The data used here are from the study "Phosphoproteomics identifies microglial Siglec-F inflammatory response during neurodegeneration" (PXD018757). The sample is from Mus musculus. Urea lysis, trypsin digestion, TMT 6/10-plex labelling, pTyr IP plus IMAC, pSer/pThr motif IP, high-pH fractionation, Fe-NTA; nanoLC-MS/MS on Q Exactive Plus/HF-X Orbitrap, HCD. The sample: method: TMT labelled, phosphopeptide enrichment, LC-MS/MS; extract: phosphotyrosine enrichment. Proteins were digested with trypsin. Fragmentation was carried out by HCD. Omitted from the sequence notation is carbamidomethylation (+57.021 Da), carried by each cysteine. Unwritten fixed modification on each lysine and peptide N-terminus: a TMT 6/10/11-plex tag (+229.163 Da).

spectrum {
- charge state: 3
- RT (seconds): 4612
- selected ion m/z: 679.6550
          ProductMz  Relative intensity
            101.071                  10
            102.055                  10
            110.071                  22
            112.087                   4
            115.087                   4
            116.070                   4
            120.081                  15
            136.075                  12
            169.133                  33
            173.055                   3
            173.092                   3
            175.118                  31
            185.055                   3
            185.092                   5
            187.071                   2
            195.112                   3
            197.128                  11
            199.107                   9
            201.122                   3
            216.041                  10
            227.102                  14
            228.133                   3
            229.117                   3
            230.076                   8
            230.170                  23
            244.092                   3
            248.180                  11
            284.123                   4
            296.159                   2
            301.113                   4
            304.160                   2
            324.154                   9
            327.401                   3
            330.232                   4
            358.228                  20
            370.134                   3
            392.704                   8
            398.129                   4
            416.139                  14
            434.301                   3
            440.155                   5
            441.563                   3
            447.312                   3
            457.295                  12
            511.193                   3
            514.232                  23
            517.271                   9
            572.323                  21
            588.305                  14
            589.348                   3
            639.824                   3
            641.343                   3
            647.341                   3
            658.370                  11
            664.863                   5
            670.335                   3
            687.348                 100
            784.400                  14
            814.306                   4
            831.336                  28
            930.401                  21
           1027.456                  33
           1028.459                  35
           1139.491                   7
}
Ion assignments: 175.118 = y1 | 304.160 = y2 | 517.271 = y4 | 588.305 = y5 | 831.336 = y6 | 930.401 = y7 | 1027.456 = y8 | 514.232 = y8 2+ | 358.228 = b1 | 457.295 = b2 | 572.323 = b3 | 687.348 = b4 | 784.400 = b5 | 814.306 = y6-NH3 | 330.232 = a1 | 169.133 = int. PV-CO | 195.112 = int. PP | 197.128 = int. PV | 199.107 = int. PE-CO | 201.122 = int. VE-CO | 227.102 = int. PE | 229.117 = int. VE | 324.154 = int. PPE | 440.155 = int. PVY[+79.9663] | 511.193 = int. PVY[+79.9663]A | 101.071 = Imm-Q | 102.055 = Imm-E | 112.087 = Imm-R-NH3 | 136.075 = Imm-Y | 216.041 = Imm-Y(ph) | 230.170 = cleaved tag | 1028.459 = y8 iso1
Sequences that fit: {"QVDDPPEPVY[+79.9663]ANVER": "99%"}
Modifications: phosphorylation on Y10
Molecular formula: C83[13C]4H135N21[15N]O32P
Theoretical neutral mass: 2035.9455 Da
Matched intensity: 75%
Taxon: Mus musculus